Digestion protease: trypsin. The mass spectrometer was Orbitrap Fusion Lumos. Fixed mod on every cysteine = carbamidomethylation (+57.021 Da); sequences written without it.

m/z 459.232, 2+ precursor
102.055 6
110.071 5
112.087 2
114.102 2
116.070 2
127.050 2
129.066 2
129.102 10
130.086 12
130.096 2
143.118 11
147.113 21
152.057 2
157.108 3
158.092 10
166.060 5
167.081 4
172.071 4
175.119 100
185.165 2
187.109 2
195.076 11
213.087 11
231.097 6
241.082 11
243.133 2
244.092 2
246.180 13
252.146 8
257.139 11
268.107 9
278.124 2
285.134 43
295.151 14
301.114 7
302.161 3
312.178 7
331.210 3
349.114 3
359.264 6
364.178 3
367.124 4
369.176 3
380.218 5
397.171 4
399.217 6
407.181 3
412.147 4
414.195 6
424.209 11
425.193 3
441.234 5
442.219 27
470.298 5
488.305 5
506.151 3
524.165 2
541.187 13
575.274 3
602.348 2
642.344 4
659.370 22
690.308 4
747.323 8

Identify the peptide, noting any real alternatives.
EEGNELVK
Probability: 0.99

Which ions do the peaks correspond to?
ion	m/z
a1	102.055
y1-H2O	129.102
y1-NH3	130.086
y1	147.113
a2	231.097
b2-H2O	241.082
y2	246.180
internal EGN	301.114
y3	359.264
b4-H2O	412.147
internal GNEL	414.195
y4-H2O	470.298
y4	488.305
b5-H2O	541.187
y5	602.348
y6-NH3	642.344
y6	659.370

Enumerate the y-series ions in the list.
y1, y2, y3, y4, y5 and y6.

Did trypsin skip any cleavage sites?
No missed sites.

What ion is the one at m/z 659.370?
m/z 659.370: y6, the last 6 residues (GNELVK), charge 1+.